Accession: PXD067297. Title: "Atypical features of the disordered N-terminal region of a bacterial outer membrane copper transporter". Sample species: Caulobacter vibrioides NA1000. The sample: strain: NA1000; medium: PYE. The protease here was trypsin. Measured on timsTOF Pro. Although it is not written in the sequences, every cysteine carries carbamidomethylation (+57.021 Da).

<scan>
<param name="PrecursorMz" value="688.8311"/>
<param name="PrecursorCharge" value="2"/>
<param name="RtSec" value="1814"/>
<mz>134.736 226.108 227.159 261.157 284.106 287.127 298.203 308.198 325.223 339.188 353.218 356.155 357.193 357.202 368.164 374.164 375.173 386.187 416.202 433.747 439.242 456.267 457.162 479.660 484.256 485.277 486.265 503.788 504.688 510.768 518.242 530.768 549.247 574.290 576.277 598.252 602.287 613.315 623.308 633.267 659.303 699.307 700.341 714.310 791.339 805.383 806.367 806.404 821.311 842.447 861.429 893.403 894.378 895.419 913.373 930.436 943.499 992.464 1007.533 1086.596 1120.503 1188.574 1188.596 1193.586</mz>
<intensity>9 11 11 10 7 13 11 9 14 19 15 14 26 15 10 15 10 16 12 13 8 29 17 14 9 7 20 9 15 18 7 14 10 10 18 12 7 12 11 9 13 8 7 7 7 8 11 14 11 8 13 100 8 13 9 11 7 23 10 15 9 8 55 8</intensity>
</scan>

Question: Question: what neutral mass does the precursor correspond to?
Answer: Multiplying (m/z − 1.00728) by 2 gives a neutral mass of 1375.648 Da.

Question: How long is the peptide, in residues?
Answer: Number of residues: 12.

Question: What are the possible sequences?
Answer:
  MGPVVSETQ[Deamidated]WNK - 0.85
  MGPVVSETQWN[Deamidated]K - 0.10
The peaks do not settle the modification site.

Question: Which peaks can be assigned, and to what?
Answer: 261.16 y2 | 353.22 internal GPVV | 456.27 a5 | 484.26 b5 | 576.28 y4 | 623.31 y11^2+ | 659.30 y5-H2O | 700.34 b7 | 806.37 y6 | 893.40 y7 | 930.44 b9 | 992.46 y8 | 1188.60 y10

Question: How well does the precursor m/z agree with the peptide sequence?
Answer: Theory gives m/z 688.8294; the error is then +2.5 ppm.

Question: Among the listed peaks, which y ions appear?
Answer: y2, y4, y6, y7, y8, y10 and y11.

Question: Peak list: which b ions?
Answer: b5, b7 and b9.

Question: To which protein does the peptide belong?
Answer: Aldehyde dehydrogenase (CCNA_00424, A0A0H3C6U9), residues 317 to 328.